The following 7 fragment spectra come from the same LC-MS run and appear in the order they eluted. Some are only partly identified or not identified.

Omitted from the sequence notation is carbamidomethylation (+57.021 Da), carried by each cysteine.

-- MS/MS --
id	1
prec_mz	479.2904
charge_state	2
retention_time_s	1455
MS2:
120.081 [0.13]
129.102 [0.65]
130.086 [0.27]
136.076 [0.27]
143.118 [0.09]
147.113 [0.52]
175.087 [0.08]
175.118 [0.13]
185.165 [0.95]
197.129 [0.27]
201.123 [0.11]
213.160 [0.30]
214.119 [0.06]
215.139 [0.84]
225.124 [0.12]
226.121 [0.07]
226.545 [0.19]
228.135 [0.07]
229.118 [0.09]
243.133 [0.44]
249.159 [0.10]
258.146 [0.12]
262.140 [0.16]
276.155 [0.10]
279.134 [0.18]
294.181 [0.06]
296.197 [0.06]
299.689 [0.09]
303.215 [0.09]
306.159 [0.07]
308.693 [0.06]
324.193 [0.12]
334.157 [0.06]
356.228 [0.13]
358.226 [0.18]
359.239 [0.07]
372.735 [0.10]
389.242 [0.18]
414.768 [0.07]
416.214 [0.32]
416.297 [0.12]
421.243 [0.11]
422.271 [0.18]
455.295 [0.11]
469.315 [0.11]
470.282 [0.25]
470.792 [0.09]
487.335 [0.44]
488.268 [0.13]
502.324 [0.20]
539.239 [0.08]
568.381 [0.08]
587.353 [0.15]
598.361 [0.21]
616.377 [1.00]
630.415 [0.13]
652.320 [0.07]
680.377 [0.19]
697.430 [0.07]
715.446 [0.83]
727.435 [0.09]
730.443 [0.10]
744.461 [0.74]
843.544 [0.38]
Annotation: y1 at 147.11, y2 at 303.22, y3 at 416.30, y4 at 487.34, y5 at 616.38, y5(2+) at 308.69, y6 at 715.45, y6(2+) at 358.23, y7(2+) at 414.77, b2 at 243.13, y1-H2O at 129.10, y1-NH3 at 130.09, y5-H2O at 598.36, y5-H2O(2+) at 299.69, y6-H2O at 697.43, b2-H2O at 225.12, b3-H2O at 324.19, a2 at 215.14, precursor-H2O(2+) at 470.28, int LV-CO at 185.17, int VE-CO at 201.12, int LV at 213.16, int VE at 229.12
Best candidate: ELVEAIRK [98%]
Modifications: none; Molecular formula: C42H76N12O13; Precursor error: +0.8 ppm; Residues whose order the peaks leave open: none

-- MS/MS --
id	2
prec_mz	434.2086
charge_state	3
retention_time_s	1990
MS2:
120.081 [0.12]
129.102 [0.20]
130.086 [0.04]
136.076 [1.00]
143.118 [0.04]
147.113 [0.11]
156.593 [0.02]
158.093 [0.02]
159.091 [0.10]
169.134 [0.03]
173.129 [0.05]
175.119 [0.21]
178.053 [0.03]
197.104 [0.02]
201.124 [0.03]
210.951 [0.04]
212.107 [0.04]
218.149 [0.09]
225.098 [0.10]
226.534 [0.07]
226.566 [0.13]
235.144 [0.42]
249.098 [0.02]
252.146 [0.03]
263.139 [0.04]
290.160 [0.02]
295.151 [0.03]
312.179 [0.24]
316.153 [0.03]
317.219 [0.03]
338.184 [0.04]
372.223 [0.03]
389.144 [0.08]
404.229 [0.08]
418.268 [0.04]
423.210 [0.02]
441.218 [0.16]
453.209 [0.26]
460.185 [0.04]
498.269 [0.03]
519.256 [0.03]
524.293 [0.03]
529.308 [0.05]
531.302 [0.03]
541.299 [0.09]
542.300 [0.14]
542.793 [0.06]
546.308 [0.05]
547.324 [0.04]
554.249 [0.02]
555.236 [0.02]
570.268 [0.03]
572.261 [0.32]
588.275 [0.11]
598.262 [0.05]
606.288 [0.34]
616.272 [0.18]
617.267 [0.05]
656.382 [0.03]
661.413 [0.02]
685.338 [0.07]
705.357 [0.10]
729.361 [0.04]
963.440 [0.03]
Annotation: none
Best candidate: unidentified

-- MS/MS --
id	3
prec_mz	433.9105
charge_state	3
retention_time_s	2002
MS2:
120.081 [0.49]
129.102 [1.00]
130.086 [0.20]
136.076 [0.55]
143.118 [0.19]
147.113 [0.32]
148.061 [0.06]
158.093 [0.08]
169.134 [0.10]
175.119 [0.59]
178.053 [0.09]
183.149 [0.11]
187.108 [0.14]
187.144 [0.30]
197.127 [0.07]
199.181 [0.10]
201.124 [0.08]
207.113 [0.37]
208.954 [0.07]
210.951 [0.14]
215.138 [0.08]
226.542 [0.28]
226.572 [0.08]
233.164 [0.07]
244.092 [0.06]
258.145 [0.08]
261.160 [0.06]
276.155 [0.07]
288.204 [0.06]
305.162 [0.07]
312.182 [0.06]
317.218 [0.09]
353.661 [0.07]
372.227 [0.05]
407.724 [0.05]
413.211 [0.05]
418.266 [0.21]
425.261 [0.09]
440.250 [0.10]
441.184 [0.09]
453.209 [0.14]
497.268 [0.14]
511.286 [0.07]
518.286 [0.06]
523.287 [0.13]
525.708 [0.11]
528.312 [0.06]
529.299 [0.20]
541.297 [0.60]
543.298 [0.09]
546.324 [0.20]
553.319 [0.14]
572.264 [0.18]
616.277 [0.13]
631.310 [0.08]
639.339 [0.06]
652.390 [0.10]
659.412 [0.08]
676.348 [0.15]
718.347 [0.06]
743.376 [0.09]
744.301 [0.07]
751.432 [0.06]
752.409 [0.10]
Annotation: y1 at 175.12, y2 at 288.20, y3 at 425.26, y4 at 553.32, y5 at 652.39, y1-NH3 at 158.09, b6-NH3 at 631.31, imm Y at 136.08
Best candidate: YKAGDIVQHLR [75%]
Likely co-fragmented peptide: KPVDTPLQTGLK (3+, m/z 432.92): y1 at 147.11, y3 at 317.22, y4 at 418.27, b4 at 440.25, b5 at 541.30, y5 at 546.32, y6 at 659.41, b7 at 751.43

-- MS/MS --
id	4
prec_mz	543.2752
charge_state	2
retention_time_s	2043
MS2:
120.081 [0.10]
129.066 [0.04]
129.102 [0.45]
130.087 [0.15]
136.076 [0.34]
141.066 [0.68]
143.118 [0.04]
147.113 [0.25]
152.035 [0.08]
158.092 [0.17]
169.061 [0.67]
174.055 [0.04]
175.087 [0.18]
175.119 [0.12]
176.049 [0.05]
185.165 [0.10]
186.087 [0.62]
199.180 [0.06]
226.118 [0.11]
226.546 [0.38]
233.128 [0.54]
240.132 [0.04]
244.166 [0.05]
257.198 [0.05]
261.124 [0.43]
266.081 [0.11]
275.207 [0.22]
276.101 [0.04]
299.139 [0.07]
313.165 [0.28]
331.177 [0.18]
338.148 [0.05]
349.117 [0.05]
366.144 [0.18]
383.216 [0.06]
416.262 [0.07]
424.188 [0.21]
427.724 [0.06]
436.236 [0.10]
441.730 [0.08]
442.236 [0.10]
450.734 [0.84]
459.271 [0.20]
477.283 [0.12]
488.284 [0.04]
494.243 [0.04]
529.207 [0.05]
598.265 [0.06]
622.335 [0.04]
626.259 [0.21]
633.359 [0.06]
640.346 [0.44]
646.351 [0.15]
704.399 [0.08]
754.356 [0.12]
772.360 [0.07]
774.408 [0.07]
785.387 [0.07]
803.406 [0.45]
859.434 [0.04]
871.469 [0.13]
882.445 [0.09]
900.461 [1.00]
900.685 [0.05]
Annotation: none
Best candidate: no peptide assigned

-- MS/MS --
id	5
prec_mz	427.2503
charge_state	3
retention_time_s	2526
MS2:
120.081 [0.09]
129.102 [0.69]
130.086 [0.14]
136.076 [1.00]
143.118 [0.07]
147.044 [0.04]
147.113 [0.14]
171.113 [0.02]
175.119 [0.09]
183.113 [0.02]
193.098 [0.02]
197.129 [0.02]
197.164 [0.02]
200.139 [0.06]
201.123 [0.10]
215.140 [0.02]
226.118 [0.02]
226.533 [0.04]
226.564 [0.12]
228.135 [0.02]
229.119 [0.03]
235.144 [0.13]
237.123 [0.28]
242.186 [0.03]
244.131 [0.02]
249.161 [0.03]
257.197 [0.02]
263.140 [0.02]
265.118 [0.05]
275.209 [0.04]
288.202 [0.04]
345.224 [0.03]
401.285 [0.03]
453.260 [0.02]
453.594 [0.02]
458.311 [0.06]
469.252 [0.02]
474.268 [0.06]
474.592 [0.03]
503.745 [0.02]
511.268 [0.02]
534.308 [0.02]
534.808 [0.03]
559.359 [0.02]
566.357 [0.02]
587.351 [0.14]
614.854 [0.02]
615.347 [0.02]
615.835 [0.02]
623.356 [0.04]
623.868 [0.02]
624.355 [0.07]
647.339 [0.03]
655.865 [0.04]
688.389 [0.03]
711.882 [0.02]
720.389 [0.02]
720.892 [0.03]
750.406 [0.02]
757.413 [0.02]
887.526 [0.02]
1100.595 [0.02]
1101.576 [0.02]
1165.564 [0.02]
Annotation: y1 at 175.12, y2 at 288.20, y3 at 401.29, y4 at 458.31, y5 at 559.36, y8 at 887.53, b2 at 265.12, y7-NH3 at 757.41, a2 at 237.12, imm Y at 136.08
Best candidate: TYKLTNTGLIR [95%]
Modifications: none; Molecular formula: C57H98N16O17; Precursor error: -0.4 ppm; Residues whose order the peaks leave open: T1-Y2, L4-N6

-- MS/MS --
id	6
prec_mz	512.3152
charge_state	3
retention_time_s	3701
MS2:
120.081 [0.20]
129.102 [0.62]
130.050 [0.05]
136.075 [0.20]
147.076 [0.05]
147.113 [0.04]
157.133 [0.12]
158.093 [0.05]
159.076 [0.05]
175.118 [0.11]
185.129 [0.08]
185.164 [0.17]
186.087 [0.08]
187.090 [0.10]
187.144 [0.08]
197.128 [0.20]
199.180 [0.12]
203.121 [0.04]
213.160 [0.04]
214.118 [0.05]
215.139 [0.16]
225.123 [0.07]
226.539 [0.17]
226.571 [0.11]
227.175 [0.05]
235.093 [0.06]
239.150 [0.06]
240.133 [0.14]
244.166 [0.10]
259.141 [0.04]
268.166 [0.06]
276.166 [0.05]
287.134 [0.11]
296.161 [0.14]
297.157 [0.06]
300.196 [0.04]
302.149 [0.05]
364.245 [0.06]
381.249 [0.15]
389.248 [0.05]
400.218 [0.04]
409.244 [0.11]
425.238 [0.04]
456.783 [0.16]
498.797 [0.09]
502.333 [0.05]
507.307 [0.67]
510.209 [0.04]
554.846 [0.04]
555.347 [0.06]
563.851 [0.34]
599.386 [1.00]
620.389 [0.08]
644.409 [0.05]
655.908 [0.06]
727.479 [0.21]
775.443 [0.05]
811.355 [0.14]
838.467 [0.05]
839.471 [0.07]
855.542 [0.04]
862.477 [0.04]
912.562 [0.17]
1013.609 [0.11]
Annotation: none
Best candidate: no reliable match

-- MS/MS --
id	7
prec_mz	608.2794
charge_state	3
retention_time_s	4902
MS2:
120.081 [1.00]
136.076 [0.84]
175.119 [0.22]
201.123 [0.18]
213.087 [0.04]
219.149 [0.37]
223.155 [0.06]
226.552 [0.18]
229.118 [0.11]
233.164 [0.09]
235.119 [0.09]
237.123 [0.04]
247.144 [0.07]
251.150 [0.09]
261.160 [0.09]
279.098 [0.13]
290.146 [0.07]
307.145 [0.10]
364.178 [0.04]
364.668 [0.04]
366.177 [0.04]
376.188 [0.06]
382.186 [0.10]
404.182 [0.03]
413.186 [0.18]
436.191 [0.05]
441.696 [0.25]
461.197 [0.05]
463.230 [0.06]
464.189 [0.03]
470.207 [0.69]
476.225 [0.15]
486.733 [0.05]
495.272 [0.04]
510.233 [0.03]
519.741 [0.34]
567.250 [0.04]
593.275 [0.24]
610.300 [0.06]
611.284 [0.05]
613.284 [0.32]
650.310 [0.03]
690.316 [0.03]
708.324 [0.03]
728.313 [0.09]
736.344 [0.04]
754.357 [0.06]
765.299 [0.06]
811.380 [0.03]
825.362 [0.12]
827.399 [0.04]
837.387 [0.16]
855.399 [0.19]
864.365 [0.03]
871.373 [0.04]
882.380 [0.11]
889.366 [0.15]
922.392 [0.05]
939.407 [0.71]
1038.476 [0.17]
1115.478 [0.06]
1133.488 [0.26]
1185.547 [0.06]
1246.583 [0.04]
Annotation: none
Best candidate: unidentified

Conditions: The sample analysed here came from Fervidobacterium pennivorans DSM 9078. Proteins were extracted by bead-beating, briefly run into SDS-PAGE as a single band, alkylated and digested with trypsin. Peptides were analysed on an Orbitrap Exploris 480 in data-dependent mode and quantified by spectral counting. Conditions of this sample: strain: DSM 9078; genome: CP003260. Digested with trypsin. The spectra were recorded on Orbitrap Exploris 480.